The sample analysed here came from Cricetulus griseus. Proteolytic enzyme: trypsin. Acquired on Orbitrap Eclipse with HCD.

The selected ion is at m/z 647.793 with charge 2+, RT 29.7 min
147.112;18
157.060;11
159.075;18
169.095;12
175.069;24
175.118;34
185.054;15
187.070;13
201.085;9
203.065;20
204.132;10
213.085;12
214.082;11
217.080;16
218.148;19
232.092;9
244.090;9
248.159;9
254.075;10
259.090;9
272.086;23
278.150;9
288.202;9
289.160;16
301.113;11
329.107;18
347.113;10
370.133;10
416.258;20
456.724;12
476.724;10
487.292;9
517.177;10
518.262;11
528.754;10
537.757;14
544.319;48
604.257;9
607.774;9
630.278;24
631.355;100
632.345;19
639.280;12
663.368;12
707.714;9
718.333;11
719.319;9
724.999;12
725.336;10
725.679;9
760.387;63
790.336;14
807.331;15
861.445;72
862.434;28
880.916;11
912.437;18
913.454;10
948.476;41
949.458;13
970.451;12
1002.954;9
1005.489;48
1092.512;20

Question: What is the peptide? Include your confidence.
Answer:
#1 DSSGSTESGAGAIR [0.99]

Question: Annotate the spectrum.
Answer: 175.118: y1 +R; 288.202: y2 +I; 416.258: y4 +GA; 487.292: y5 +A; 544.319: y6 +G; 631.355: y7 +S; 760.387: y8 +E; 861.445: y9 +T; 948.476: y10 +S; 1005.489: y11 +G; 1092.512: y12 +S; 203.065: b2 +DS; 347.113: b4 +SG; 537.757: y12-H2O(2+); 185.054: b2-H2O; 272.086: b3-H2O; 329.107: b4-H2O; 517.177: b6-H2O; 175.069: a2; 639.280: prec-NH3(2+); 214.082: SSG-H2O internal; 217.080: ES internal; 232.092: SSG internal